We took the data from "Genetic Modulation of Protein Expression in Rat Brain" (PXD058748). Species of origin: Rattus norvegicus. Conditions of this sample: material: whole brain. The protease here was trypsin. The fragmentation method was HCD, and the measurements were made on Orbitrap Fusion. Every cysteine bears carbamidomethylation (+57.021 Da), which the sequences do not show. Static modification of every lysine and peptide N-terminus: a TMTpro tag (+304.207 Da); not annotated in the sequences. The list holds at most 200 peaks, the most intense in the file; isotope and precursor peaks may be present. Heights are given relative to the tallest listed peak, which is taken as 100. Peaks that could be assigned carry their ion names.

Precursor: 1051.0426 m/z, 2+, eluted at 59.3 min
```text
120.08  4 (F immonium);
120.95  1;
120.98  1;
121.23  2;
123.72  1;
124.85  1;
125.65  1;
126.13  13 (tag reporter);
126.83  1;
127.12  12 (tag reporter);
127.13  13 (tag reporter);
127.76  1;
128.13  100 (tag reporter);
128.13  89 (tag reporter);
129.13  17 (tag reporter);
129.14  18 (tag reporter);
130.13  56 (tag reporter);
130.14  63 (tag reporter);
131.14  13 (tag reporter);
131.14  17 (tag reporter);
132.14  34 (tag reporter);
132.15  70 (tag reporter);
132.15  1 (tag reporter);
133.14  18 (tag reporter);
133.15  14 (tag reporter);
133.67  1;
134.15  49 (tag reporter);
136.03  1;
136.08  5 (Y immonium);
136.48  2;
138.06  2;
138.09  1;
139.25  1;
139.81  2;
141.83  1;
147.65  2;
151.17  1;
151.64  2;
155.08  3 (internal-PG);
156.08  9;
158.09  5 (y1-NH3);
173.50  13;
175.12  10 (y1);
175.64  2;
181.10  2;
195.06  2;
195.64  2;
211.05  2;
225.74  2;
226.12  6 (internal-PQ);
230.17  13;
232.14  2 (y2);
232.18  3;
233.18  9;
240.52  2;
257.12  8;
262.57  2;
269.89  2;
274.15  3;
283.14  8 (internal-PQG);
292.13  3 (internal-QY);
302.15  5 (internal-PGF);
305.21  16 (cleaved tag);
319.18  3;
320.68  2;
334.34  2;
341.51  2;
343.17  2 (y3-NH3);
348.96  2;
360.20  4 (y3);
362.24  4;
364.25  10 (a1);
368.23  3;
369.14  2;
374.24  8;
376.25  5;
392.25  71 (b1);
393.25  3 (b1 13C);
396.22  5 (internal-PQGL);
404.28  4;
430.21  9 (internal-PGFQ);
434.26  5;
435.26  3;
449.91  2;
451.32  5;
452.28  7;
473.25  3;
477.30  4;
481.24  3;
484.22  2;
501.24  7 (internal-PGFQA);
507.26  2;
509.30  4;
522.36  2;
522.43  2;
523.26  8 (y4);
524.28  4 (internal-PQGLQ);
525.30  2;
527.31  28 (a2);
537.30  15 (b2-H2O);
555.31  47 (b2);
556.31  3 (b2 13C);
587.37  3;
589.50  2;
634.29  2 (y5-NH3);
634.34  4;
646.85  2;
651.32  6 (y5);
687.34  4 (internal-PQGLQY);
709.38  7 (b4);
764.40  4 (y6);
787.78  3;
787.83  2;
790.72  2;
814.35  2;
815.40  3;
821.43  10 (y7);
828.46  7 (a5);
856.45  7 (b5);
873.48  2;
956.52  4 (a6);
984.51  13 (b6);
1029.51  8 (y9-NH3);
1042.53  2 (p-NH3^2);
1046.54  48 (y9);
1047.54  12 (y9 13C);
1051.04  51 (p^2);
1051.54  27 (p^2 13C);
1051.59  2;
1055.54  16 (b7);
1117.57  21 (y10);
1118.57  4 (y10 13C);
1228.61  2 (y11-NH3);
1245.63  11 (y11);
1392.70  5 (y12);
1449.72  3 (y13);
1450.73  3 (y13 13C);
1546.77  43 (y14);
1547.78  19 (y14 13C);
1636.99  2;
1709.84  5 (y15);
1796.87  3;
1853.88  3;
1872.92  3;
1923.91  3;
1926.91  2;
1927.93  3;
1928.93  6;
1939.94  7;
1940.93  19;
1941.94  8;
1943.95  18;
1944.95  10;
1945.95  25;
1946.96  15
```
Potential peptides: {"SYPGFQAPQGLQYQGR": "99%"}
PTMs: only the fixed ones
Chemical formula: C89[13C]7H142N24[15N]2O27
Error: -0.3 ppm
Matched intensity: 78%
Protein's organism: Rattus norvegicus
Observed mass: 2100.071 Da
Residues the ladder does not order: P8-Q9